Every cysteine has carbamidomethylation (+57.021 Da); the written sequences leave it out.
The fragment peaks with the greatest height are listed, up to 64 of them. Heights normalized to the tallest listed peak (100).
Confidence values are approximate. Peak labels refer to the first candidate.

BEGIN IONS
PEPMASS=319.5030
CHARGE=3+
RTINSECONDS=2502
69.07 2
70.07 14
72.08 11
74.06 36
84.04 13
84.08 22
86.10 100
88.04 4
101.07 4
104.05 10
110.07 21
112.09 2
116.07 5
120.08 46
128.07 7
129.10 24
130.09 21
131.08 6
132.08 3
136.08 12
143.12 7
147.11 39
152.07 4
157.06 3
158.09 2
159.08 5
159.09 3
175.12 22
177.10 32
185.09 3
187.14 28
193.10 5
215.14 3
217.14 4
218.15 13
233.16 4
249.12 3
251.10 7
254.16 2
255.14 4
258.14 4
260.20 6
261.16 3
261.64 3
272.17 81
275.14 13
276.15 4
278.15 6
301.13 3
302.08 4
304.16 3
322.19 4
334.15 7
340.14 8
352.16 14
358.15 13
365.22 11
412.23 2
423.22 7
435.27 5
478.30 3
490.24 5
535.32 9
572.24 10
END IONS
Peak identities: -
First choice: unassigned
Neutral mass: 955.487 Da

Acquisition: Source organism: Mus musculus. Experimental condition: genotype: wild type. The digestion used trypsin. Acquired on Q Exactive Plus with HCD.